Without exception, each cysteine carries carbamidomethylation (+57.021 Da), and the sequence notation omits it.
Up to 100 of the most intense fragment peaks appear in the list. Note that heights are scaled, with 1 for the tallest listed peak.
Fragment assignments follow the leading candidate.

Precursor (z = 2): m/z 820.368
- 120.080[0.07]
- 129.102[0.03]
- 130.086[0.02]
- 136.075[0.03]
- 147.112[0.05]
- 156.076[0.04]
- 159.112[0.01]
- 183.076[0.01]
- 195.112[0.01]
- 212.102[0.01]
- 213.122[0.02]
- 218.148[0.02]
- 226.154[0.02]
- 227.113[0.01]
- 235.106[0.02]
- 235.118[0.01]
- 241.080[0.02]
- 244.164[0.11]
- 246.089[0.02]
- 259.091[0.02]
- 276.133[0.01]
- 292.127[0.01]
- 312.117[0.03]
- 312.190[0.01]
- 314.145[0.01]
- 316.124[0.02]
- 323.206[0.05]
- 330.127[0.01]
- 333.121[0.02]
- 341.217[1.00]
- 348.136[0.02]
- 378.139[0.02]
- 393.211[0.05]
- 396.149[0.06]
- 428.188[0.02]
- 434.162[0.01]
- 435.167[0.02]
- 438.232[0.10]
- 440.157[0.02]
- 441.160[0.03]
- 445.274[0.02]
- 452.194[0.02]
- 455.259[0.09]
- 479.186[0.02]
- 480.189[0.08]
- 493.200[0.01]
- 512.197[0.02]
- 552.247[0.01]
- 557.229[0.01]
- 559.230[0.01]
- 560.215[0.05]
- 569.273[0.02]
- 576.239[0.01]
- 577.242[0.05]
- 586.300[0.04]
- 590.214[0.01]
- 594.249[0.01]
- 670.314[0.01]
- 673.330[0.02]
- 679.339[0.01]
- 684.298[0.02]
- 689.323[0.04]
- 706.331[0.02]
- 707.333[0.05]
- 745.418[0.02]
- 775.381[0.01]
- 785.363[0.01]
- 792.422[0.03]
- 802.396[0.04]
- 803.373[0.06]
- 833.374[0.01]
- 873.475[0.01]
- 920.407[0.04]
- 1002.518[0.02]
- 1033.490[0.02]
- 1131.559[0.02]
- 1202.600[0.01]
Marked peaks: y1 +H = 156.076, y2 +A = 227.113, y3 +S = 314.145, y4 +N = 428.188, y5 +E = 557.229, y6 +L = 670.314, y7 +Y = 833.374, y8 +S = 920.407, y9 +I = 1033.490, b4 = 316.124, b5 +Y = 479.186, y8-17(2+) = 452.194, b6-17 = 590.214, imm(Y) = 136.075
Rank 1: SGGNYQISYLENSAH, 0.90
Formula: C70H102N20O26
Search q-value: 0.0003
Species: Mus musculus
Specificity: one end was not made by the enzyme

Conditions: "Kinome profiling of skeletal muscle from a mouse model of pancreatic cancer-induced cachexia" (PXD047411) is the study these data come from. Organism: Mus musculus. Sample details: strain: C57BL/6J; material: quadriceps muscle; extract: multiplexed kinase inhibitor bead enrichment. Digestion was done with trypsin. Fragmentation by HCD; spectra measured on Q Exactive HF.